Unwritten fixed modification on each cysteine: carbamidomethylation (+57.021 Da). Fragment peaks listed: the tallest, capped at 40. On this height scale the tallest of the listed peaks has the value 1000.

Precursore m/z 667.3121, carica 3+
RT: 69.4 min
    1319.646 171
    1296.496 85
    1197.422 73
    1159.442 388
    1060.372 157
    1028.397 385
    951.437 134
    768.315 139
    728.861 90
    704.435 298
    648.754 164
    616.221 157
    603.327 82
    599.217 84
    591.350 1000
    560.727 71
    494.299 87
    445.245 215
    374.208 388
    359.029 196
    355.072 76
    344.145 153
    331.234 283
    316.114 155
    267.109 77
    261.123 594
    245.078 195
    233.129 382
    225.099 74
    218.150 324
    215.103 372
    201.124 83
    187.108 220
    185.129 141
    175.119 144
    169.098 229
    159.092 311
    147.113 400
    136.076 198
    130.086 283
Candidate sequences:
1. VDEAEHSMEMHLPYLAK - 98%
Modified residues: none; Matched intensity: 81%; Bonds covered: 13 of 16; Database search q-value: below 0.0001
Fragment assignments: y5 at 591.35 | int. PY at 261.12 | y1 at 147.11 | b10 at 1159.44 | int. LPY at 374.21 | b9 at 1028.40 | int. PY-CO at 233.13 | b2 at 215.10 | y2 at 218.15 | y6 at 704.44 | y1-NH3 at 130.09 | y3 at 331.23 | a2 at 187.11 | int. PYLA at 445.25 | immonium Y at 136.08 | int. DE at 245.08 | y11 at 1319.65 | b11(2+) at 648.75 | int. DEA at 316.11 | b3 at 344.15 | int. LA at 185.13 | b7 at 768.32 | y12(2+) at 728.86 | y4 at 494.30 | b11 at 1296.50 | y2-NH3 at 201.12 | int. EH at 267.11 | int. HS at 225.10

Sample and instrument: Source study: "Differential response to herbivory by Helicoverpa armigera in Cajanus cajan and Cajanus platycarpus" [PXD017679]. Biological source: Cajanus cajan. Conditions of this sample: material: leaf. The proteins had been digested by trypsin. Tandem mass spectra were obtained on Q Exactive HF.